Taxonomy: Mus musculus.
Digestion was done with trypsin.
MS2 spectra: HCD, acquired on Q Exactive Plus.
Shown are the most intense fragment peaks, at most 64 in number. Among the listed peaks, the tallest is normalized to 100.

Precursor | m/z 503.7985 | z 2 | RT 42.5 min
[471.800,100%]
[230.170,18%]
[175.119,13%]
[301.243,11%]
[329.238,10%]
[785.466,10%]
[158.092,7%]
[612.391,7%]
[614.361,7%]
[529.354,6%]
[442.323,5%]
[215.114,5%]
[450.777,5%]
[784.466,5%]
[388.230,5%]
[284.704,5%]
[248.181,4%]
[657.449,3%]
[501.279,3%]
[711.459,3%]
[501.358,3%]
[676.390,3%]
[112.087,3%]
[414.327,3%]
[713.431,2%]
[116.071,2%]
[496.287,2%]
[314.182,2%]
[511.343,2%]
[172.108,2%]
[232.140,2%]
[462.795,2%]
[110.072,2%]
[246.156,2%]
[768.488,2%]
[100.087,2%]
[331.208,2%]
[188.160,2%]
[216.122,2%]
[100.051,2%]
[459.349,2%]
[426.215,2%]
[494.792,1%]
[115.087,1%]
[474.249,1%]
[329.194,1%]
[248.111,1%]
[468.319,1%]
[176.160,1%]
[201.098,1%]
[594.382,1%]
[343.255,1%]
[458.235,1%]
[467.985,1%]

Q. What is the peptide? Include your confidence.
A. {"[TMT6plex]-VISM[Oxidation]VGR": "99%"}

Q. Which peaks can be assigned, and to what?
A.
112.087 R-NH3 immonium
158.092 y1-NH3+
175.119 y1+
215.114 y2-NH3+
230.170 intact tag
232.140 y2+
301.243 a1+
314.182 y3-NH3+
329.238 b1+
331.208 y3+
414.327 a2+
442.323 b2+
471.800 prec-CH4SO++
494.792 prec-H2O++
501.279 y5-CH4SO+
501.358 a3+
511.343 b3-H2O+
529.354 b3+
612.391 b4-CH4SO+
614.361 y6-CH4SO+
676.390 b4+
711.459 b5-CH4SO+